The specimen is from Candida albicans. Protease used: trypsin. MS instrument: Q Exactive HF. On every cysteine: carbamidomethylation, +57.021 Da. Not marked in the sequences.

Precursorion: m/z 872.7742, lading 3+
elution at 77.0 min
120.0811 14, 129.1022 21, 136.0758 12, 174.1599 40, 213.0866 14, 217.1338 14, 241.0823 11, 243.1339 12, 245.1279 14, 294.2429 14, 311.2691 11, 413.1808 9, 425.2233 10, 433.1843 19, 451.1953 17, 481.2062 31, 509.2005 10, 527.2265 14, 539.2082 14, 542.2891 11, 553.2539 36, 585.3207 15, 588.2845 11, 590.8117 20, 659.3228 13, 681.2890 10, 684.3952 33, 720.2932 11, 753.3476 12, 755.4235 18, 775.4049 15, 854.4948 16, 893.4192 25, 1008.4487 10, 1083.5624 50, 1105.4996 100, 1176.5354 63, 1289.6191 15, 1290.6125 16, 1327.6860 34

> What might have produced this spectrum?
KDIEVVAVNDPFIAPDYAAYMFK
How sure: very high
Lower-ranked matches: none in contention

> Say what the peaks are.
1105.4996 -> y(9), 1176.5354 -> y(10), 1083.5624 -> b(10), 553.2539 -> y(9) 2+, 1327.6860 -> b(12), 684.3952 -> b(6), 893.4192 -> y(7), 129.1022 -> y(1)-H2O, 590.8117 -> b(11) 2+, 755.4235 -> b(7), 854.4948 -> b(8), 1290.6125 -> y(11) M+1, 585.3207 -> b(5), 1289.6191 -> y(11), 245.1279 -> int(PF), 213.0866 -> int(DP), 217.1338 -> int(PF-CO), 120.0811 -> immonium F, 659.3228 -> y(5), 243.1339 -> int(IE), 136.0758 -> immonium Y, 588.2845 -> y(4), 542.2891 -> b(10) 2+, 1008.4487 -> y(8), 681.2890 -> int(PDYAAY), 425.2233 -> y(3)

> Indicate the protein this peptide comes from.
Glyceraldehyde-3-phosphate dehydrogenase (TDH3, Q5ADM7), residues 25 to 47.

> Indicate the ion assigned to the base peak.
Peak at m/z 1105.4996, assigned y(9): the last 9 residues (PDYAAYMFK), charge 1+.

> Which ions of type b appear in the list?
b5, b6, b7, b8, b10, b11 and b12.

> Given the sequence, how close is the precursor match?
Theoretical m/z 872.7733; mass error +1.0 ppm.